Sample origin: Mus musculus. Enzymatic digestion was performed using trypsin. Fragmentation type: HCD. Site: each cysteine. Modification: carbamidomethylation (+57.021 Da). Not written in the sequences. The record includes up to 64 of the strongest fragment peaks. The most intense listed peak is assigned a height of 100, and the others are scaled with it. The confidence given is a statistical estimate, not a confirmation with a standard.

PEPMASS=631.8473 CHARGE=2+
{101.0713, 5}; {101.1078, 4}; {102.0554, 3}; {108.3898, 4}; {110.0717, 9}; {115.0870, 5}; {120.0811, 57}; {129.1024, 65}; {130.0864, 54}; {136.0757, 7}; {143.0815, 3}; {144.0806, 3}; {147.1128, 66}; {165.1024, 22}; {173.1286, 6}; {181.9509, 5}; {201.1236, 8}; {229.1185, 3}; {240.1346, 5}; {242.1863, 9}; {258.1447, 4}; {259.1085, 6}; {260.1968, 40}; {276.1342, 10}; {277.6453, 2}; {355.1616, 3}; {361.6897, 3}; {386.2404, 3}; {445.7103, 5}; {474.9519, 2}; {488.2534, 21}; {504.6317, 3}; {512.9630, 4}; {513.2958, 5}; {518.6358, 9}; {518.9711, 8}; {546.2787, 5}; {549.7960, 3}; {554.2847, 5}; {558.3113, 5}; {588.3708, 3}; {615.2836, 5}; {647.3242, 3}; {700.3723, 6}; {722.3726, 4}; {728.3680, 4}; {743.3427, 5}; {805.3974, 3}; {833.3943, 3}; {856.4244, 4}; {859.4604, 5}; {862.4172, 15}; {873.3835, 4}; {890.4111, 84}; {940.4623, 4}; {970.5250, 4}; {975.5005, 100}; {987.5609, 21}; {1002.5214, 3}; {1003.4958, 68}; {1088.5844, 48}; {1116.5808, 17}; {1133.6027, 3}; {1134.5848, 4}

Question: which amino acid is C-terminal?
Lysine (K)

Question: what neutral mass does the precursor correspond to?
Computed: 1261.680 Da. Method: (m/z − 1.00728) × 2.

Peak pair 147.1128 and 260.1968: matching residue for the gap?
The spacing comes out at 113.0840. That corresponds to leucine or isoleucine (L/I), residue mass 113.0841.

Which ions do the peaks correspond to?
y1 +K 147.1128; y2 +L 260.1968; y6 588.3708; y10 987.5609; y11^2 +Q 558.3113; b2 +FQ 276.1342; b5 +GGR 546.2787; b8 +EAS 833.3943; b9 +G 890.4111; b9^2 445.7103; b10 +I 1003.4958; b11 +L 1116.5808; y1-H2O 129.1024; y1-NH3 130.0864; y2-H2O 242.1863; y10-NH3 970.5250; b2-NH3 259.1085; b9-NH3 873.3835; a8 805.3974; a9 862.4172; a10 975.5005; a11 1088.5844; int SGI-H2O 240.1346; int SGI 258.1447; imm. Q 101.0713; imm. K 101.1078; imm. E 102.0554; imm. F 120.0811

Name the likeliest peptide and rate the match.
FQGGREASGILK
Certainty: near certain
Runners-up: n/a

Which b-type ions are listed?
b2, b5, b8, b9, b10 and b11.